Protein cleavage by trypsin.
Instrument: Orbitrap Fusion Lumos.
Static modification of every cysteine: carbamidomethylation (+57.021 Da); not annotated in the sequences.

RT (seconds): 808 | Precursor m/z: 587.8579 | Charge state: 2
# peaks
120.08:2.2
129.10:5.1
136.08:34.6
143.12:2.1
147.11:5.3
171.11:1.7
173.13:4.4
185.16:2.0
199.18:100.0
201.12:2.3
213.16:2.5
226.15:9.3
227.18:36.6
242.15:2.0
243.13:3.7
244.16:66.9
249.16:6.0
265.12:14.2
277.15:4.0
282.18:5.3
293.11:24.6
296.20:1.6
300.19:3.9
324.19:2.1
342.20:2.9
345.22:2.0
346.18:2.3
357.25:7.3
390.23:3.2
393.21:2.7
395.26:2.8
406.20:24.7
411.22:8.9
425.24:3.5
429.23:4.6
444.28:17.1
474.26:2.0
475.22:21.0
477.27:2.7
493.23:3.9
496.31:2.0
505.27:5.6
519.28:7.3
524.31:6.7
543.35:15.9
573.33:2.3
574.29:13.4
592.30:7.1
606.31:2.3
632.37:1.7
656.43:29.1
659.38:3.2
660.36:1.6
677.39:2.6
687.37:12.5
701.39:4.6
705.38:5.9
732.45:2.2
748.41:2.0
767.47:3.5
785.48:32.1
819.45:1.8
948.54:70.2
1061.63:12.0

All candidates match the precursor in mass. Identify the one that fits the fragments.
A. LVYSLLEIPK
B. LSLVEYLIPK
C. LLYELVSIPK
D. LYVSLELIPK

C, peptide LLYELVSIPK.

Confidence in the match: 0.99
Identified fragments: 129.10 is y1-H2O, 136.08 is imm Y, 147.11 is y1, 173.13 is internal SI-CO, 185.16 is internal LV-CO, 199.18 is a2, 201.12 is internal SI, 213.16 is internal LV, 226.15 is y2-H2O, 227.18 is b2, 243.13 is internal EL, 244.16 is y2, 249.16 is internal LY-CO, 265.12 is internal YE-CO, 277.15 is internal LY, 282.18 is internal LVS-H2O, 293.11 is internal YE, 300.19 is internal LVS, 342.20 is internal ELV, 357.25 is y3, 390.23 is b3, 406.20 is internal LYE, 429.23 is internal ELVS, 444.28 is y4, 505.27 is internal YELV, 519.28 is b4, 543.35 is y5, 632.37 is b5, 656.43 is y6, 767.47 is y7-H2O, 785.48 is y7, 948.54 is y8, 1061.63 is y9